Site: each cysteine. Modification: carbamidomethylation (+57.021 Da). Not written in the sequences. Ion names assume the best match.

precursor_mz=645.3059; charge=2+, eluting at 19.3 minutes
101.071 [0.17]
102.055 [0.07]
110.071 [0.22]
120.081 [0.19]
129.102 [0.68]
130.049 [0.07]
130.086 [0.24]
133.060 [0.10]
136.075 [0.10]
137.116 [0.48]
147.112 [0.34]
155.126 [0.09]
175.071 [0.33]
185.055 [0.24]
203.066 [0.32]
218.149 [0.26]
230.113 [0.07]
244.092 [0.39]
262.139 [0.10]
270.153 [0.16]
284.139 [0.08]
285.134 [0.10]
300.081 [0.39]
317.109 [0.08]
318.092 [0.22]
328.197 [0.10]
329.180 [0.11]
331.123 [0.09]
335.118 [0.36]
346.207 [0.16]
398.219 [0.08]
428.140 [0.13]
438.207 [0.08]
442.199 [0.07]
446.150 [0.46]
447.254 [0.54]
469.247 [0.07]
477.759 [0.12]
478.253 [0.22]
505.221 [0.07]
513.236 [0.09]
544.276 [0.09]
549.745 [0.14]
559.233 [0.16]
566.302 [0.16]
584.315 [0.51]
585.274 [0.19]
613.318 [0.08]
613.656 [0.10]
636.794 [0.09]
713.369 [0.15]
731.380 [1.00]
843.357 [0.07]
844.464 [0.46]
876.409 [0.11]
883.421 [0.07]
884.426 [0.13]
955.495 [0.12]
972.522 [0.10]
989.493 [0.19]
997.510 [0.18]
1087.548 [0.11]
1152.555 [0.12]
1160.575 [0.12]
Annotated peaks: y1 (147.11), y2 (218.15), y3 (346.21), y4 (447.25), y5 (584.32), y6 (731.38), y7 (844.46), y8 (972.52), y9 (1087.55), y9^2 (544.28), b2 (203.07), b3 (318.09), b4 (446.15), b5 (559.23), b7 (843.36), y1-H2O (129.10), y1-NH3 (130.09), y3-H2O (328.20), y3-NH3 (329.18), y5-H2O (566.30), y6-H2O (713.37), y8-NH3 (955.50), y8-H2O^2 (477.76), y8-NH3^2 (478.25), b2-H2O (185.06), b3-H2O (300.08), b4-H2O (428.14), a2 (175.07), prec-NH3^2 (636.79), int(TQ) (230.11), int(DQ) (244.09), int(FH) (285.13), int(SDQ) (331.12), int(IFH) (398.22), int(HTQA) (438.21), imm(Q) (101.07), imm(H) (110.07), imm(F) (120.08)
Candidate: DSDQIFHTQAK
Confidence: 99%
Competing matches: -
Mods: none; Elemental formula: C55H84N16O20; Precursor error: -5.8 ppm; Share of listed intensity explained: 73%; Bond coverage: 9 of 10; Measured neutral mass: 1288.597 Da; Order not fixed by the main ion series: D1-S2

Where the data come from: The sample was prepared from Homo sapiens. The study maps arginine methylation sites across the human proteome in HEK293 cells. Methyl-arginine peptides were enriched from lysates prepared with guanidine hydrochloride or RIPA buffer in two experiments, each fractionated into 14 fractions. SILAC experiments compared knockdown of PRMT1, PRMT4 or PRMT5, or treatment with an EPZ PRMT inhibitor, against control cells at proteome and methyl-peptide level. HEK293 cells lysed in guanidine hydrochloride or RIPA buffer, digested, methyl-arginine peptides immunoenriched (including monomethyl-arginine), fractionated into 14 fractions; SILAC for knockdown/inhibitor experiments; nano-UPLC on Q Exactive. The sample: strain: HEK293; material: cells; extract: total proteome; method: SILAC labelling; fraction: 09. For digestion, trypsin was used. The fragments were produced by HCD.